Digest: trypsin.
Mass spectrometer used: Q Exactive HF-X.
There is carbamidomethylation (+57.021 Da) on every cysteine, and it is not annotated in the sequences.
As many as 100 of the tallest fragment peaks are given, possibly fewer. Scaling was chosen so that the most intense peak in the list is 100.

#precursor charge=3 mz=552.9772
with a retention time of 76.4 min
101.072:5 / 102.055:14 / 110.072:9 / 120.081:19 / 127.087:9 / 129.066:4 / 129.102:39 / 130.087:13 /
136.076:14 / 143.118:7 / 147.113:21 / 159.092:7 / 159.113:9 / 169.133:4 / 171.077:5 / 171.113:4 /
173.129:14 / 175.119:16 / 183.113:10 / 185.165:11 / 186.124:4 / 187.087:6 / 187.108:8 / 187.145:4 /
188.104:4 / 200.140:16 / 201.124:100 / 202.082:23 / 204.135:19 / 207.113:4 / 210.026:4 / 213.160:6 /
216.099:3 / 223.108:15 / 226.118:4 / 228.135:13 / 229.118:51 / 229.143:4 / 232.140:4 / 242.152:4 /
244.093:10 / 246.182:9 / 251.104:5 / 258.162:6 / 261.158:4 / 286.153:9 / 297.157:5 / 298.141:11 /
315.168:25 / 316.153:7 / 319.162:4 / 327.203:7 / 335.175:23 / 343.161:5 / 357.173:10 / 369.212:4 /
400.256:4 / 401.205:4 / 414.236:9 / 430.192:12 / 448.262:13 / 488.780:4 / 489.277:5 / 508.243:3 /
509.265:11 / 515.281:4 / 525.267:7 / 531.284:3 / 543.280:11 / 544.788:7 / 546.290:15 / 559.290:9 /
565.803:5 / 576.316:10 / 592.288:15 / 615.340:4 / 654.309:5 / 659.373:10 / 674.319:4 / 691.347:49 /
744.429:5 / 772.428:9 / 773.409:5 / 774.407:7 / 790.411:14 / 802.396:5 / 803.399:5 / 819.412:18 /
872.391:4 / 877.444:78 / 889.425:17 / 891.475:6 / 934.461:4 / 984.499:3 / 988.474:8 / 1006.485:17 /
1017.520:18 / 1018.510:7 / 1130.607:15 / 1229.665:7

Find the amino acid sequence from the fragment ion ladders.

Precursor neutral mass is 1655.910 Da (m/z 552.9772, charge state 3+).

y ladder as read from the C-terminus, with water plus a proton (19.018) as the base:
y1 147.113: +128.095 = K
y2 246.182: +99.069 = V
y? 546.290: +300.108 = perhaps H + Y, or N + W (order unknown)
y? 659.373: +113.083 = L/I
y? 774.407: +115.034 = D
y? 889.425: +115.018 = D
y? 1017.520: +128.095 = K
y? 1130.607: +113.087 = L/I
y? 1229.665: +99.058 = V
Remaining mass between the last y ion and MH+: 427.25 = a gap (residues unknown)

The b series is read from the N-terminus and starts from a proton (1.007):
b2 201.124: +200.117 = perhaps L/I + S, or T + V (order unknown)
b3 315.168: +114.044 = N

Given the precursor mass, the b ion at 315.168 and the y ion at 1229.665 break bonds that are 113.09 apart: L/I

Together the steps give [200.117]NLVLKDDL[300.108]VK, with each open stretch written as its mass. L stands for leucine or isoleucine, which have the same mass.

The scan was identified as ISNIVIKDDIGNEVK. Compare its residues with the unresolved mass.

200.117: IS, 200.116 by calculation
300.108: GNE, 300.107 by calculation
Peptide mass: 1655.909 Da (calculated).

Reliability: near certain
Fragment ions:
y1 147.113
y2 246.182
y5 546.290
y6 659.373
y7 774.407
y8 889.425
y9 1017.520
y9++ 509.265
y10 1130.607
y10++ 565.803
y11 1229.665
y11++ 615.340
y14++ 772.428
y14+++ 515.281
b2 201.124
b3 315.168
y1-H2O 129.102
y1-NH3 130.087
y8-NH3 872.391
b2-H2O 183.113
b3-H2O 297.157
b3-NH3 298.141
b11-NH3++ 576.316
a2 173.129
int. NIV 327.203
int. NEV 343.161
int. SNIV 414.236
immonium E 102.055